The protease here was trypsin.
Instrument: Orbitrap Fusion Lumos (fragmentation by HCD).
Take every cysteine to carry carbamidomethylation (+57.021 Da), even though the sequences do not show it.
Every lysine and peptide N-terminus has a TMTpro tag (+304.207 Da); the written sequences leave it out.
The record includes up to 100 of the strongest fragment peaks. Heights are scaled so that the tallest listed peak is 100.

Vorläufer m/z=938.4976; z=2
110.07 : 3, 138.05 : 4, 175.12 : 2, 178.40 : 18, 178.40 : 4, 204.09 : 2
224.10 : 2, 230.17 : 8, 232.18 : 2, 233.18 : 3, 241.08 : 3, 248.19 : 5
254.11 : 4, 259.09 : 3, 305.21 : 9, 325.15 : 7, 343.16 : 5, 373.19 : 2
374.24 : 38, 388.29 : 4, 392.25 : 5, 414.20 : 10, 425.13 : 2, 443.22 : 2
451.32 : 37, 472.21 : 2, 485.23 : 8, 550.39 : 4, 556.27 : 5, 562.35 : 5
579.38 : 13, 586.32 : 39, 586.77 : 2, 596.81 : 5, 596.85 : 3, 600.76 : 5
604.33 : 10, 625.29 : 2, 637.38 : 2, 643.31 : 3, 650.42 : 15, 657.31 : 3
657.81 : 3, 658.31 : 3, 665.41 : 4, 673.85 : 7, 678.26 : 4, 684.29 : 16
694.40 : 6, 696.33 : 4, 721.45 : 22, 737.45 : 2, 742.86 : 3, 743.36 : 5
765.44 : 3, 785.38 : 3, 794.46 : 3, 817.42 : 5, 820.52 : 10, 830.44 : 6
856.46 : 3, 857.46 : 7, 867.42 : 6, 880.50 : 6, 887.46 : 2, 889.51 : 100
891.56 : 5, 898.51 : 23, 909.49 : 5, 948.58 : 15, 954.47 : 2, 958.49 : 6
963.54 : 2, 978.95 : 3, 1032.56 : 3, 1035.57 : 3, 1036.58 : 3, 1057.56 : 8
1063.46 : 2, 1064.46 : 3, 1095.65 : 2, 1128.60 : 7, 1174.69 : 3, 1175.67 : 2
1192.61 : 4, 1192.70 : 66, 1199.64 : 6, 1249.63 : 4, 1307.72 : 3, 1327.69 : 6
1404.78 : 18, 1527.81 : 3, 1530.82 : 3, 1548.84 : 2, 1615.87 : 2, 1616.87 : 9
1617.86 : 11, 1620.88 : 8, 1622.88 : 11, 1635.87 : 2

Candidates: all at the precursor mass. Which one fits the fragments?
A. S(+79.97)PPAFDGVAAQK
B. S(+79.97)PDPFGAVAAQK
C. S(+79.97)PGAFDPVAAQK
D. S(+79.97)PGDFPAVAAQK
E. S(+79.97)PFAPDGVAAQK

Choice B (S(+79.97)PDPFGAVAAQK).

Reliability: 0.99
What each peak is:
- tag ion, 305.21
- int. PFGA, 373.19
- y1, 451.32
- b1, 472.21
- y2-NH3, 562.35
- y2, 579.38
- b3-H3PO4, 586.32
- y9^2, 596.85
- y3, 650.42
- b3, 684.29
- y4, 721.45
- y5, 820.52
- b5-H3PO4, 830.44
- b6-H3PO4, 887.46
- parent-H3PO4^2, 889.51
- y6, 891.56
- y7, 948.58
- b7-H3PO4, 958.49
- b8-H3PO4, 1057.56
- y8, 1095.65
- b9-H3PO4, 1128.60
- y9-NH3, 1175.67
- y9, 1192.70
- b10-H3PO4, 1199.64
- y10, 1307.72
- b11-H3PO4, 1327.69
- y11, 1404.78